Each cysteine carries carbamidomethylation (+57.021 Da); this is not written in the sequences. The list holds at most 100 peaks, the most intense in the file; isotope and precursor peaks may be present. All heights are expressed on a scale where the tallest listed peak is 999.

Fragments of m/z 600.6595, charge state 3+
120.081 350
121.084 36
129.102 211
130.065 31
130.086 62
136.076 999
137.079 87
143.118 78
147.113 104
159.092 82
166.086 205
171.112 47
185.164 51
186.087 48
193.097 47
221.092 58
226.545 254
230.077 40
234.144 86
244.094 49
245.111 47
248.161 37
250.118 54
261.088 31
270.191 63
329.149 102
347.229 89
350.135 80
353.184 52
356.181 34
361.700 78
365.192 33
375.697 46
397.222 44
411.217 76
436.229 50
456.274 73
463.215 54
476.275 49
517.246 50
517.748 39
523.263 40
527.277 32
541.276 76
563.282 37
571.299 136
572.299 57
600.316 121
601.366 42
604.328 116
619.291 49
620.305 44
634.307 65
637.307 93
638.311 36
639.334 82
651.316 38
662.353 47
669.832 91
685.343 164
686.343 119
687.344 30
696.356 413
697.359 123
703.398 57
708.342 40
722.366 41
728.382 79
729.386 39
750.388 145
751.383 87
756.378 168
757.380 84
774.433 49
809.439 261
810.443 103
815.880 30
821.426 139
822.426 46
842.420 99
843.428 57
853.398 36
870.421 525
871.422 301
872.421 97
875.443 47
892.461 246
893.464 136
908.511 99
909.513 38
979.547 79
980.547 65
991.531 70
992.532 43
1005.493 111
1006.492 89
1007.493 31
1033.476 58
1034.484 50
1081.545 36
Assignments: immonium Y 136.076 | y6 696.356 | y7 809.439 | b9 892.461 | y1-H2O 129.102 | b7 750.388 | b8 821.426 | b9 M+1 893.464 | y6 M+1 697.359 | y1 147.113 | y7 M+1 810.443 | y8 908.511 | b6 637.307 | y3 347.229 | immonium Y M+1 137.079 | y2 234.144 | y5 639.334 | internal GYE 350.135 | y9 979.547 | internal AV-CO 143.118 | b8²⁺ 411.217 | b10 991.531 | y9 M+1 980.547 | y1-NH3 130.086 | internal GY 221.092 | internal IGYE 463.215 | b4 436.229 | b6-H2O 619.291 | y4 476.275 | b9-NH3 875.443 | internal AV 171.112 | internal GY-CO 193.097 | b7²⁺ 375.697 | b8 M+1 822.426 | b10 M+1 992.532 | b5 523.263 | y8 M+1 909.513 | b6 M+1 638.311 | b3 365.192
Leading candidate: VQHASNLAAVIGYELSK
Match confidence: high
Modifications: none
Theoretical neutral mass: 1798.9577 Da
Matched intensity: 47%
Protein: Probable butyrate kinase (buk, H9UAE2)
Organism: Fervidobacterium pennivorans

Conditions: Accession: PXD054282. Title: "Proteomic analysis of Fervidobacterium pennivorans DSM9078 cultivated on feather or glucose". Species sampled: Fervidobacterium pennivorans DSM 9078. Sample details: strain: DSM 9078; genome: CP003260. The enzyme used for digestion was trypsin. The mass spectrometer was Orbitrap Exploris 480.